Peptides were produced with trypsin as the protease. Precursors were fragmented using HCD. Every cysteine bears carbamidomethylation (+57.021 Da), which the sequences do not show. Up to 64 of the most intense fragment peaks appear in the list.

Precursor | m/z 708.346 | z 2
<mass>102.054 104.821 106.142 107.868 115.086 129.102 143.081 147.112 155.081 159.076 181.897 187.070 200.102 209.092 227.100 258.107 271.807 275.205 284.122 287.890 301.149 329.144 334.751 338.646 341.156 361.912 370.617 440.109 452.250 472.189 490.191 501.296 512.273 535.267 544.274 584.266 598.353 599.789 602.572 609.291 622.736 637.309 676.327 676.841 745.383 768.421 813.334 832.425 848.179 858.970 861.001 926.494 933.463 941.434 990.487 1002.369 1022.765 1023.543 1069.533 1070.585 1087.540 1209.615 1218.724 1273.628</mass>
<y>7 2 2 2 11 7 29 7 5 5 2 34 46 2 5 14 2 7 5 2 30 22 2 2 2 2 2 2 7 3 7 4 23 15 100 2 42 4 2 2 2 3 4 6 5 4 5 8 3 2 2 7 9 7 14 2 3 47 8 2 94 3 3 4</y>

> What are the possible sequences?
AAGEPGTSM(+15.99)PPEKK
Conf.: 99%
Alternatives: nothing close

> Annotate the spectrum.
102.054 → immonium E
115.086 → a2
129.102 → y1-H2O
143.081 → b2
147.112 → y1
155.081 → int. PG
159.076 → int. GT
187.070 → int. GE
200.102 → b3
209.092 → int. EP-H2O
227.100 → int. EP
258.107 → int. AGE
275.205 → y2
284.122 → int. GEP
301.149 → a4
329.144 → b4
452.250 → int. PPEK
490.191 → int. PGTSM(+15.99)
501.296 → y4
512.273 → y10-CH4SO^2
535.267 → y10-H2O^2
544.274 → y10^2
584.266 → b7
598.353 → y5
599.789 → y11-H2O^2
637.309 → y12^2
745.383 → y6
768.421 → y7-CH4SO
832.425 → y7
926.494 → y9-CH4SO
933.463 → y8
990.487 → y9
1023.543 → y10-CH4SO
1069.533 → y10-H2O
1087.540 → y10

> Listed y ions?
y1, y2, y4, y5, y6, y7, y8, y9, y10 and y12.